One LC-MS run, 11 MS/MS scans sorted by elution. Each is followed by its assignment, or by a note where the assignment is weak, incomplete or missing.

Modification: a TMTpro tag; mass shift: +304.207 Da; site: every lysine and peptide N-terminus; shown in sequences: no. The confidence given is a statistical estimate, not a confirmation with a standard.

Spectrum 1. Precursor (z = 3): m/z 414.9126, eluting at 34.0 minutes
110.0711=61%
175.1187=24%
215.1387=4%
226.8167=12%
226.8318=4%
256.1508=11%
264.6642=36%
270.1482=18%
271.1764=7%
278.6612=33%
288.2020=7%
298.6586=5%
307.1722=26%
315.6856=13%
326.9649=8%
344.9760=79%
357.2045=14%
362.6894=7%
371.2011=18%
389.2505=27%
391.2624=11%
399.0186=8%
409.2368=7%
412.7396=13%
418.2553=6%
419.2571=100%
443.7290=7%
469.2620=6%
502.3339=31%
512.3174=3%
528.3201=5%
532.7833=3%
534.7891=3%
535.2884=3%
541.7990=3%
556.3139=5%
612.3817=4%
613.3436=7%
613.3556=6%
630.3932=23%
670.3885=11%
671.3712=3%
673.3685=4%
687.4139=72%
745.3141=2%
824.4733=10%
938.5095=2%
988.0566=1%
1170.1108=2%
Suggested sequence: NHGQITIR
Confidence in the match: 99%
Theoretical neutral mass: 1241.7165 Da
Precursor error: -0.4 ppm
Intensity explained: 69%
Assigned peaks:
b1+ 419.2571
y6+ 687.4139
immonium H 110.0711
b2++ 278.6612
y4+ 502.3339
y3+ 389.2505
b3++ 307.1722
y1+ 175.1187
y5+ 630.3932
b4++ 371.2011
b2-NH3++ 270.1482
y7++ 412.7396
a1+ 391.2624
y6-NH3+ 670.3885
y7+ 824.4733
b4-NH3++ 362.6894
prec-NH3+++ 409.2368
y2+ 288.2020
y2-NH3+ 271.1764
b6-H2O++ 469.2620
b2+ 556.3139
a2+ 528.3201
b3-NH3++ 298.6586
internal IT 215.1387
y5-H2O+ 612.3817

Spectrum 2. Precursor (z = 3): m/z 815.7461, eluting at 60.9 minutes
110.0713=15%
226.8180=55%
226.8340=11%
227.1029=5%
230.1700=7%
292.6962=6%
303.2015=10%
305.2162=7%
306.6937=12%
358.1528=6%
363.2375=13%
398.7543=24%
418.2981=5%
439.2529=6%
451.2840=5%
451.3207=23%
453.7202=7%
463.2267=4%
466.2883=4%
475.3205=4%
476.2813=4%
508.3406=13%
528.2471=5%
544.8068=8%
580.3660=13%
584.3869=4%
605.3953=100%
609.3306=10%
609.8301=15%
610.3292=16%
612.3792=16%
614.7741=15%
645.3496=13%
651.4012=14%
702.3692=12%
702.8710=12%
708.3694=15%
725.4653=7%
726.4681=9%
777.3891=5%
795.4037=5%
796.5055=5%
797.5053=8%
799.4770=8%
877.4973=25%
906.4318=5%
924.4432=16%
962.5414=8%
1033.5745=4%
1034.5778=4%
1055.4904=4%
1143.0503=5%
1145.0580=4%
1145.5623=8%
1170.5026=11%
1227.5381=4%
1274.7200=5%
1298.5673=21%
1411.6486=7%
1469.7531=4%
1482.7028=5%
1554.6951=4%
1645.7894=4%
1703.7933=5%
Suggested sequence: GNMTSEMDGAIAYGHPGK isolated at M+1
Confidence in the match: 99%
Theoretical neutral mass: 2443.2121 Da
Intensity explained: 43%
Assigned peaks:
y3+ 605.3953
y1+ 451.3207
b10+ 1298.5673
b6+ 924.4432
b4+ 708.3694
immonium H 110.0713
y2+ 508.3406
b8+ 1170.5026
y3++ 303.2015
y5+ 799.4770
y6+ 962.5414
b11+ 1411.6486
cleaved tag 305.2162
internal YGH 358.1528
b12+ 1482.7028
b5-H2O+ 777.3891
y10+ 1274.7200
b6-H2O+ 906.4318
b5+ 795.4037
b9+ 1227.5381
y7+ isotope 1034.5778
b2+ 476.2813
y7+ 1033.5745
b7+ 1055.4904

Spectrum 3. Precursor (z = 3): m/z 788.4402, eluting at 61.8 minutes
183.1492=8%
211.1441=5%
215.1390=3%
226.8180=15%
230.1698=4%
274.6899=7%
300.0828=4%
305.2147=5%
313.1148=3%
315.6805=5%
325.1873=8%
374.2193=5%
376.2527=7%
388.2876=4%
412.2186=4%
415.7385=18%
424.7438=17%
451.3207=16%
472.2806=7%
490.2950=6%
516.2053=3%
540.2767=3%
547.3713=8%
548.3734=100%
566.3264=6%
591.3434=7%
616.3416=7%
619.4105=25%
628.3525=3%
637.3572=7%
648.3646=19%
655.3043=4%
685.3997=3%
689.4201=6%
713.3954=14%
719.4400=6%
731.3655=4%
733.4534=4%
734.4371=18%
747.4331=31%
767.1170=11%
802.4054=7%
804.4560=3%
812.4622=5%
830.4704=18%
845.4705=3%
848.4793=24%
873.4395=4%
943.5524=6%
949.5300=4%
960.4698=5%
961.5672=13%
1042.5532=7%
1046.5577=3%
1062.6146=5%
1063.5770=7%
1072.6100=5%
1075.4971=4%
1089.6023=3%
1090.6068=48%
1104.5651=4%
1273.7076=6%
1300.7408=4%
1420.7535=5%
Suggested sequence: ANTGVTLEPINSQN(deam)APK
Confidence in the match: 95%
Other candidates: ANTGVTLEPINSQ(deam)NAPK 5%
Too few site-determining ions to place the modification firmly.
Theoretical neutral mass: 2362.2989 Da
Precursor error: -0.1 ppm
Intensity explained: 69%
Assigned peaks (top candidate):
y2+ 548.3734
b8+ 1090.6068
b5+ 747.4331
y3+ 619.4105
b6+ 848.4793
b4+ 648.3646
b6-H2O+ 830.4704
y4+ 734.4371
y1+ 451.3207
b7+ 961.5672
internal PI-CO 183.1492
internal PIN 325.1873
b2-H2O+ 472.2806
y9++ 637.3572
y2++ 274.6899
b3+ 591.3434
y7+ 1063.5770
b1+ 376.2527
b2+ 490.2950
a5+ 719.4400
y9+ 1273.7076
b7-H2O+ 943.5524
a8+ 1062.6146
cleaved tag 305.2147
internal PI 211.1441
y6+ 949.5300
b10+ 1300.7408
internal PINSQN(deam) 655.3043
internal PINS 412.2186
internal PINSQ 540.2767
internal TL 215.1390
y5-NH3+ 845.4705
y9-H2O++ 628.3525

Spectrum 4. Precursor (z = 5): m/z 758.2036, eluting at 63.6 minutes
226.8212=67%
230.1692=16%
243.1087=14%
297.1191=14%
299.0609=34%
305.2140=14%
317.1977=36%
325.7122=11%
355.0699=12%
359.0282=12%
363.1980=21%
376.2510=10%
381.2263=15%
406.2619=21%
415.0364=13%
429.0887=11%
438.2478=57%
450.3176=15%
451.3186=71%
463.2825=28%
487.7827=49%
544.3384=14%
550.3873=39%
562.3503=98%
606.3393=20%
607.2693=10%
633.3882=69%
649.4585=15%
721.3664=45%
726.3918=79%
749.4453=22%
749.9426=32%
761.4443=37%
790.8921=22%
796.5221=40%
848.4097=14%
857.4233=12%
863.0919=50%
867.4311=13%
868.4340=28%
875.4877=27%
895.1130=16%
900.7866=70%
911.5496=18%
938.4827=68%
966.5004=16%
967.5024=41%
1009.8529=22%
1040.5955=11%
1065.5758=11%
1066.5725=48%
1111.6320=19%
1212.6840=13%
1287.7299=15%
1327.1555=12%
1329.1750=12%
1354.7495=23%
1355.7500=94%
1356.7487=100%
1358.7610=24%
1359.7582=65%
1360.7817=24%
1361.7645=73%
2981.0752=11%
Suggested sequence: ASVAQNVILNETKDDATGNKTD(-h2o)EDSTR
Confidence in the match: 35%
Other candidates: ASVAQNVILNETKDDAT(-h2o)GNKTDEDSTR 25%; ASVAQNVILNETKDDATGNKT(-h2o)DEDSTR 25%
Too few site-determining ions to place the modification firmly.
Assigned peaks (top candidate):
b3+ 562.3503
y19+++ 900.7866
b4+ 633.3882
y20+++ 938.4827
y18+++ 863.0919
b5+ 761.4443
b2+ 463.2825
b6+ 875.4877
y12++ 790.8921
y3+ 363.1980
cleaved tag 305.2140
y13++ 848.4097
b3-H2O+ 544.3384
y5+ 607.2693
b1+ 376.2510

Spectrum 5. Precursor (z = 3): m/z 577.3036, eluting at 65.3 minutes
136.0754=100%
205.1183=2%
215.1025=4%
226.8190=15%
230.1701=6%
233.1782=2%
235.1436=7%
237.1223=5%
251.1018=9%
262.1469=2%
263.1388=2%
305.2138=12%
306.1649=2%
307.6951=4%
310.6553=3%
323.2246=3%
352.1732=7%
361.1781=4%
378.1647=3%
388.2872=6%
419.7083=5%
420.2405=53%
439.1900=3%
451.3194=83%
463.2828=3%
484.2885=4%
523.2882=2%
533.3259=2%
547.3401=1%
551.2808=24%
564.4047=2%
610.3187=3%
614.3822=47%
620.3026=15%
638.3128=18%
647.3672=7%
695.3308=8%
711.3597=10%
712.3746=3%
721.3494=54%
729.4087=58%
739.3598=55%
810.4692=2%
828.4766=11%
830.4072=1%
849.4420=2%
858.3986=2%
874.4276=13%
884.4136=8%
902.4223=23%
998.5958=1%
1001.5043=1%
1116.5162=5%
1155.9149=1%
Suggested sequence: N(deam)MSTYVDYK
Confidence in the match: 99%
Theoretical neutral mass: 1728.8890 Da
Precursor error: +0.0 ppm
Intensity explained: 83%
Assigned peaks:
immonium Y 136.0754
y1+ 451.3194
y3+ 729.4087
b4+ 739.3598
b4-H2O+ 721.3494
b1+ 420.2405
y2+ 614.3822
b2+ 551.2808
b5+ 902.4223
b3+ 638.3128
b3-H2O+ 620.3026
a5+ 874.4276
cleaved tag 305.2138
y4+ 828.4766
b5-H2O+ 884.4136
internal YV-CO 235.1436
b7+ 1116.5162
internal VD 215.1025
y2++ 307.6951
internal YVD 378.1647
a3+ 610.3187
internal YV 263.1388
a2+ 523.2882
y4-H2O+ 810.4692

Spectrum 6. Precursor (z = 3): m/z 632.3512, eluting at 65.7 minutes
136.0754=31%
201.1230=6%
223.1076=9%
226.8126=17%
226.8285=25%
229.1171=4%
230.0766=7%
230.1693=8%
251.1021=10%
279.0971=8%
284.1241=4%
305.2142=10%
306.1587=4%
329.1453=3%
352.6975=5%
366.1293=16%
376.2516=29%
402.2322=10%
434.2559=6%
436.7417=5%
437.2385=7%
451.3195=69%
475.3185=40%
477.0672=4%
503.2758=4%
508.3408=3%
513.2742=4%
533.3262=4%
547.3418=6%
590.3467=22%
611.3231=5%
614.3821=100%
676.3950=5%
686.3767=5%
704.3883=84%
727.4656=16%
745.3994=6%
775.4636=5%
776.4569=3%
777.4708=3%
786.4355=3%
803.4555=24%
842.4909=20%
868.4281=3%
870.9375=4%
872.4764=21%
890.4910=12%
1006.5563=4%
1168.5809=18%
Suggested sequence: AVN(deam)NVSYDIYK
Confidence in the match: 98%
Theoretical neutral mass: 1894.0333 Da
Precursor error: -0.8 ppm
Intensity explained: 81%
Assigned peaks:
y2+ 614.3821
b4+ 704.3883
y1+ 451.3195
b2+ 475.3185
immonium Y 136.0754
b1+ 376.2516
b5+ 803.4555
b3+ 590.3467
b6-H2O+ 872.4764
y4+ 842.4909
b8+ 1168.5809
internal SYD 366.1293
y3+ 727.4656
b6+ 890.4910
cleaved tag 305.2142
internal SY 251.1021
internal SY-CO 223.1076
internal YD 279.0971
internal N(deam)N 230.0766
internal DI-CO 201.1230
b4-H2O+ 686.3767
a4+ 676.3950
a5+ 775.4636
y5++ 503.2758
internal DI 229.1171
internal VN(deam)N 329.1453
b5-NH3+ 786.4355

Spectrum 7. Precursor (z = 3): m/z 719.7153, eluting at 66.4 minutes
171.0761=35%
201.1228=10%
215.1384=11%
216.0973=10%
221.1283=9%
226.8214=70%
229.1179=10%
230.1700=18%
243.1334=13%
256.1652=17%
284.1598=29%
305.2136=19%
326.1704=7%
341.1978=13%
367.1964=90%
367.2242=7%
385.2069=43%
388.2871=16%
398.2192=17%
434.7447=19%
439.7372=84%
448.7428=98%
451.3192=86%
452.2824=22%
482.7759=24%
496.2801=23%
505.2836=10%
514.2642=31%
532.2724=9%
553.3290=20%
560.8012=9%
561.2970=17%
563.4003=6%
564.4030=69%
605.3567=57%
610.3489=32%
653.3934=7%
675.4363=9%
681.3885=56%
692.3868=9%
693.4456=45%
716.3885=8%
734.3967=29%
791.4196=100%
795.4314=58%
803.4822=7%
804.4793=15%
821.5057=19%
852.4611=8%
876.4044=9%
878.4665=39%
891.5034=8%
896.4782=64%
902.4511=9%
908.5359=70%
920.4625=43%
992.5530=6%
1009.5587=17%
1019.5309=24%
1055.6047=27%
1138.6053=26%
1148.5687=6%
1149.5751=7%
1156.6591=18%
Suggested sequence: FTGANTLEVEGEN(-nh3)GK
Confidence in the match: 75%
Assigned peaks:
y5+ 791.4196
y1+ 451.3192
b6+ 896.4782
b5+ 795.4314
y3+ 605.3567
b4+ 681.3885
y6+ 920.4625
b6-H2O+ 878.4665
b3+ 610.3489
y4+ 734.3967
b8+ 1138.6053
y7+ 1019.5309
b1+ 452.2824
b2+ 553.3290
cleaved tag 305.2136
b7+ 1009.5587
y6-H2O+ 902.4511
y4-H2O+ 716.3885
a4+ 653.3934
y8+ isotope 1149.5751
y8+ 1148.5687

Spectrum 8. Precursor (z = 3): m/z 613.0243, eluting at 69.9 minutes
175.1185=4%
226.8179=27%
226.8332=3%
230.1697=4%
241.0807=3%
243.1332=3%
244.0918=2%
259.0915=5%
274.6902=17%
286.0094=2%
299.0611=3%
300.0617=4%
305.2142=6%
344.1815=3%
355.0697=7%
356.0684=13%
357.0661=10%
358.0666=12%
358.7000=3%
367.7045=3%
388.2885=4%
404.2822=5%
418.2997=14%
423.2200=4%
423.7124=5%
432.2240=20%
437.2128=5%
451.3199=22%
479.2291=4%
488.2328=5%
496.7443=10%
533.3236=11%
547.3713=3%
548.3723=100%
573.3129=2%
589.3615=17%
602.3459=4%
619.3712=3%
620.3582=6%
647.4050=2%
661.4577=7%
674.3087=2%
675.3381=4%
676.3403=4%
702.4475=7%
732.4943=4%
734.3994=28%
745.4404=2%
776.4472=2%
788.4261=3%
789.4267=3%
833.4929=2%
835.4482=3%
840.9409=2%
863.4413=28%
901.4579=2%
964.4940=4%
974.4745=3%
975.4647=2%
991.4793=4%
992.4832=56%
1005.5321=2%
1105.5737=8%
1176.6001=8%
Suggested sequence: IN(deam)SNEELALPK
Confidence in the match: 98%
Theoretical neutral mass: 1836.0490 Da
Precursor error: +1.1 ppm
Intensity explained: 60%
Assigned peaks:
y2+ 548.3723
b6+ 992.4832
b5+ 863.4413
b4+ 734.3994
y1+ 451.3199
y2++ 274.6902
b1+ 418.2997
b2+ 533.3236
b8+ 1176.6001
b7+ 1105.5737
y3+ 661.4577
b3+ 620.3582
cleaved tag 305.2142
internal EE 259.0915
b3-H2O+ 602.3459
y4+ 732.4943
a6+ 964.4940
a5+ 835.4482
b6-H2O+ 974.4745
internal EE-H2O 241.0807
internal EL 243.1332
b6-NH3+ 975.4647
internal NE 244.0918

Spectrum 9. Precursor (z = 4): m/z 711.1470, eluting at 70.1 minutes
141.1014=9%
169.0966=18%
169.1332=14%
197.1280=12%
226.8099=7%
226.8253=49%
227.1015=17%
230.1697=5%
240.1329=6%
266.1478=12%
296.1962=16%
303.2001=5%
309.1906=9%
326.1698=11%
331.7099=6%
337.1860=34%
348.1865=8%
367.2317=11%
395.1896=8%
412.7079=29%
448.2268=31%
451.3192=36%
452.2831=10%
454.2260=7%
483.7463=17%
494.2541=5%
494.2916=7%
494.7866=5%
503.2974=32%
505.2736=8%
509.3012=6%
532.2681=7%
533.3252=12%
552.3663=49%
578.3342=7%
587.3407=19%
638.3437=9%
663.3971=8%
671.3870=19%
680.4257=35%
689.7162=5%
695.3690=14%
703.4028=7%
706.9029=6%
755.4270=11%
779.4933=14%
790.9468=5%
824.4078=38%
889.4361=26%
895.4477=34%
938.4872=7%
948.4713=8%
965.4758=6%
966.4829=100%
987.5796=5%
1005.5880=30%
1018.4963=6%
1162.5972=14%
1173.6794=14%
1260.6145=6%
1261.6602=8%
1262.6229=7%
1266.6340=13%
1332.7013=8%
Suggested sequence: FGQ(deam)GEAAPVVAPAPAPAPEVQTK
Confidence in the match: 99%
Theoretical neutral mass: 2840.5569 Da
Precursor error: +0.7 ppm
Intensity explained: 74%
Assigned peaks:
b7+ 966.4829
y2+ 552.3663
b5+ 824.4078
y1+ 451.3192
y3+ 680.4257
internal APAP 337.1860
b6+ 895.4477
y6++ 503.2974
y6+ 1005.5880
y8++ 587.3407
y10++ 671.3870
internal AP 169.0966
internal PE 227.1015
internal PVV 296.1962
internal PV-CO 169.1332
y4+ 779.4933
b9+ 1162.5972
b4+ 695.3690
y8+ 1173.6794
internal PAP 266.1478
internal PV 197.1280
internal APVV 367.2317
internal PEV 326.1698
y12++ 755.4270
b1+ 452.2831
b3+ 638.3437
internal AP-CO 141.1014
internal PAPE 395.1896
b11+ 1332.7013
y3-NH3+ 663.3971
b7-H2O+ 948.4713
b10+ 1261.6602
internal PAPAPA 505.2736
internal PEVQ 454.2260
a7+ 938.4872
y6-H2O++ 494.2916
y8-H2O++ 578.3342
internal AAP 240.1329
b2+ 509.3012
y11++ 706.9029
y3-H2O++ 331.7099
y6-H2O+ 987.5796
y6-NH3++ 494.7866
y13++ 790.9468

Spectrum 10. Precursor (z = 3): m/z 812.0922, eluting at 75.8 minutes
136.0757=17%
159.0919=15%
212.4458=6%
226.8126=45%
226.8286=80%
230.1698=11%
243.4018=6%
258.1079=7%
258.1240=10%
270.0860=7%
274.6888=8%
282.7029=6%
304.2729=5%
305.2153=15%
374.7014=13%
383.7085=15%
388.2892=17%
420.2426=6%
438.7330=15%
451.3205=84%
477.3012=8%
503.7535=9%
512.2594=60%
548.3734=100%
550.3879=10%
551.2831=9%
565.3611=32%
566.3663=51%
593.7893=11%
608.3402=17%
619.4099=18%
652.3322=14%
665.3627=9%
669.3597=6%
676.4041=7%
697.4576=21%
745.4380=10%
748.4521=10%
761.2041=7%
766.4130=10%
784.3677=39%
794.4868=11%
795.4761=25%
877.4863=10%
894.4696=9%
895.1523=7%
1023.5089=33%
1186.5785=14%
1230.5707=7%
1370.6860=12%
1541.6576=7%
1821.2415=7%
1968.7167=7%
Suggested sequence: TAMGTQEYLAWEEAPK isolated at M+1
Confidence in the match: 99%
Theoretical neutral mass: 2432.2543 Da
Intensity explained: 39%
Assigned peaks:
y2+ 548.3734
y1+ 451.3205
b7+ 1023.5089
y3+ 619.4099
immonium Y 136.0757
b3+ 608.3402
cleaved tag 305.2153
immonium W 159.0919
b8+ 1186.5785
b10+ 1370.6860
b5+ 766.4130
y4+ 748.4521
y5+ 877.4863
b4+ 665.3627
b6+ 894.4696
b2+ 477.3012
y2++ 274.6888

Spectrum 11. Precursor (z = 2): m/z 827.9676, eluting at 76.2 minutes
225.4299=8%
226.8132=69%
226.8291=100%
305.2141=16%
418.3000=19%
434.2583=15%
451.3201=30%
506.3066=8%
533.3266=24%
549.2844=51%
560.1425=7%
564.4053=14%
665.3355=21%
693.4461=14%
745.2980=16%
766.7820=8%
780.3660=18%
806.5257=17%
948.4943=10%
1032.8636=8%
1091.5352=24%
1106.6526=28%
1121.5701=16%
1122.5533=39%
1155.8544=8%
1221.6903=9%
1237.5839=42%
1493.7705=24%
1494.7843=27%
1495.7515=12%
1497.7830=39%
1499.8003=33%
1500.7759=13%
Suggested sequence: EN(deam)NWLEIK
Confidence in the match: 99%
Theoretical neutral mass: 1653.9223 Da
Precursor error: -1.0 ppm
Intensity explained: 28%
Assigned peaks:
b2+ 549.2844
y1+ 451.3201
y6+ 1106.6526
b6+ 1091.5352
y4+ 806.5257
cleaved tag 305.2141
b1+ 434.2583
y2+ 564.4053
y3+ 693.4461
y7+ 1221.6903

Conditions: Enzyme used for proteolysis: trypsin. Data were collected on Orbitrap Fusion Lumos.